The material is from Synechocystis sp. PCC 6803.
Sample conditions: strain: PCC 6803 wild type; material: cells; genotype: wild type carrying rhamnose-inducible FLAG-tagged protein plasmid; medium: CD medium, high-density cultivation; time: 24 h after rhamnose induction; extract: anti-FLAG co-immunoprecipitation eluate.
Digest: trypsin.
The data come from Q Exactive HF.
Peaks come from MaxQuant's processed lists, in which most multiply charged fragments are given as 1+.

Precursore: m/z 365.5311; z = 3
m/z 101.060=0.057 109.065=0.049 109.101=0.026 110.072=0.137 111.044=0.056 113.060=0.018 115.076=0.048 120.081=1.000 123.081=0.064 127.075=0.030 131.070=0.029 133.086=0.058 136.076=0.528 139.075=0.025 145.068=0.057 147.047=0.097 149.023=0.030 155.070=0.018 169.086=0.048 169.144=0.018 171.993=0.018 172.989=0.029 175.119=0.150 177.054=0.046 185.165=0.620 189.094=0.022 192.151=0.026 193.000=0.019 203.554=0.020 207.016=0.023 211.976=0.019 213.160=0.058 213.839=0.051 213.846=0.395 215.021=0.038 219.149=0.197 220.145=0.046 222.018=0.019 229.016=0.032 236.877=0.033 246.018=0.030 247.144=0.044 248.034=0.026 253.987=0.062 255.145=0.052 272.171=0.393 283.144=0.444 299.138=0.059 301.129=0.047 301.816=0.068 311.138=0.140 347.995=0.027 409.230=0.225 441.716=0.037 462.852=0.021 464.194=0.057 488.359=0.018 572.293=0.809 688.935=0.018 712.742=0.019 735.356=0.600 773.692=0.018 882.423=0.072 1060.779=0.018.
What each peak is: immonium F 120.08, y4 572.29, a2 185.17, y5 735.36, immonium Y 136.08, int. FY-CO 283.14, y2 272.17, y3 409.23, int. VF-CO 219.15, y1 175.12, int. FY 311.14, immonium H 110.07, y6 882.42, b2 213.16, int. YYH 464.19, y2-NH3 255.15, int. YH 301.13, int. VF 247.14, y6++ 441.72
Peptide: LVFYYHPR (high, 99%)
Mods: none
Molecular formula: C55H75N13O11
Bond coverage: 6 of 7
Protein match: Putative methyl-accepting chemotaxis protein sll0041 (sll0041, Q55445)
Position in protein: 363-370
Species: Synechocystis sp.
Order not fixed by the main ion series: L1-V2